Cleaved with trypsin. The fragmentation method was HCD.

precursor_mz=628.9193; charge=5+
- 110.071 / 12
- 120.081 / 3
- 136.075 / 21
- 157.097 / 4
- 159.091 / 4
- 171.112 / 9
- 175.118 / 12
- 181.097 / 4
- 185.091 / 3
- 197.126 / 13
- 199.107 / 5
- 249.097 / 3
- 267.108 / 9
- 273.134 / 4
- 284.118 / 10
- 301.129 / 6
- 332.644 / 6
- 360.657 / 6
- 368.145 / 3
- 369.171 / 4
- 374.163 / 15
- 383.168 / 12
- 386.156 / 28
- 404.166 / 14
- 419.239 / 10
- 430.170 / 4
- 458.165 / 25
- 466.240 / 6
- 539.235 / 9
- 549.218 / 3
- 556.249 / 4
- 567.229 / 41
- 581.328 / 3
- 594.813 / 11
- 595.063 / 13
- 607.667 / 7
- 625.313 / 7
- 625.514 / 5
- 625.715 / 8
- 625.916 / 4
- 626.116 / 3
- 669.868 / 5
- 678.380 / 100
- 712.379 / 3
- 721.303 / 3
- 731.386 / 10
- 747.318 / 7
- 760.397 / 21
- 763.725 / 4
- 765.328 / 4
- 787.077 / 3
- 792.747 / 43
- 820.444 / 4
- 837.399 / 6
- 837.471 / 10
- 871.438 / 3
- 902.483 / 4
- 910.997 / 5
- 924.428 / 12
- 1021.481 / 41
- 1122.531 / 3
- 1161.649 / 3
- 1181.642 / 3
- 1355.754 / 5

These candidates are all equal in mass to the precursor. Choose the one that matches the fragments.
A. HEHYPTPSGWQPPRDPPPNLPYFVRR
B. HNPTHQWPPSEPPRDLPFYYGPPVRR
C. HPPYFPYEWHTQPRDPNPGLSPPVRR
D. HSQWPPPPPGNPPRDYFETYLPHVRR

Choice A, HEHYPTPSGWQPPRDPPPNLPYFVRR.

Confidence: high, 99%
Assigned peaks: 110.07: H immonium, 120.08: F immonium, 136.08: Y immonium, 157.10: internal PS-CO, 159.09: W immonium, 171.11: internal PT-CO, 175.12: y(1), 181.10: internal PT-H2O, 185.09: internal PS, 199.11: internal PT, 249.10: b(2)-H2O, 267.11: b(2), 273.13: internal HY-CO, 284.12: b(4)^2+, 301.13: internal HY, 332.64: b(5)^2+, 374.16: b(6)-H2O^2+, 383.17: b(6)^2+, 386.16: b(3)-H2O, 404.17: b(3), 419.24: y(6)^2+, 430.17: internal EHY, 466.24: internal PPRD, 539.24: a(4), 549.22: b(4)-H2O, 556.25: internal PSGWQ, 567.23: b(4), 581.33: y(9)^2+, 607.67: y(15)^3+, 625.31: precursor-H2O^5+, 625.51: precursor-NH3^5+, 625.72: precursor-NH3^5+ isotope, 625.92: precursor-NH3^5+ 2nd isotope, 626.12: precursor-NH3^5+ 3rd isotope, 669.87: y(11)-NH3^2+, 678.38: y(11)^2+, 712.38: y(17)^3+, 731.39: y(18)^3+, 747.32: b(6)-H2O, 760.40: y(19)^3+, 765.33: b(6), 792.75: y(20)^3+, 820.44: y(6)-NH3, 837.47: y(6), 902.48: y(15)-NH3^2+, 911.00: y(15)^2+, 1161.65: y(9), 1355.75: y(11)